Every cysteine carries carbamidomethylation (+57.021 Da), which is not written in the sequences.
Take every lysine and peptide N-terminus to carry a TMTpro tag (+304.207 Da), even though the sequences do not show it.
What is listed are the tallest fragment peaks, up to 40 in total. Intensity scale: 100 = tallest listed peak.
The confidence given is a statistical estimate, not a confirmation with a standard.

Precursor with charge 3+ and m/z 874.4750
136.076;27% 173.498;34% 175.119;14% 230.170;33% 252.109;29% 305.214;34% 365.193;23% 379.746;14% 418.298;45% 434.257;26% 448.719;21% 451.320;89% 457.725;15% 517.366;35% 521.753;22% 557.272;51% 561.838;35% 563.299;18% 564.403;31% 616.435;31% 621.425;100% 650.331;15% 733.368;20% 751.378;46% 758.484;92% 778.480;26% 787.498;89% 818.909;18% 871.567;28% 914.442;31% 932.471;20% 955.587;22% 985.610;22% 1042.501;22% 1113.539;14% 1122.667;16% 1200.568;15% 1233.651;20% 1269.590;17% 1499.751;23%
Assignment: EESTYQASSVLHNIHGLK
Probability: 0.99
Close rivals: -
Elemental formula: C103[13C]14H187N27[15N]4O36
Theoretical neutral mass: 2620.4106 Da
Explained intensity: 64%
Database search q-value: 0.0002
From protein: Inactive dipeptidyl peptidase 10 (Dpp10, Q6Q629)
Neutral mass: 2620.403 Da
Peaks accounted for:
136.076 → Y immonium
252.109 → int. HN
305.214 → cleaved tag
365.193 → int. LHN
379.746 → y4^2
434.257 → b1
451.320 → y1
561.838 → y7^2
563.299 → b2
564.403 → y2
621.425 → y3
650.331 → b3
733.368 → b4-H2O
751.378 → b4
758.484 → y4
818.909 → b12^2
871.567 → y5
914.442 → b5
932.471 → b14^2
985.610 → y6
1042.501 → b6
1113.539 → b7
1122.667 → y7
1200.568 → b8
1269.590 → b9-H2O
1499.751 → b11

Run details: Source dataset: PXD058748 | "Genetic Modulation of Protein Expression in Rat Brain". The specimen is from Rattus norvegicus. Sample conditions: material: whole brain. Protease for the digest: trypsin. Measured on Orbitrap Fusion (HCD).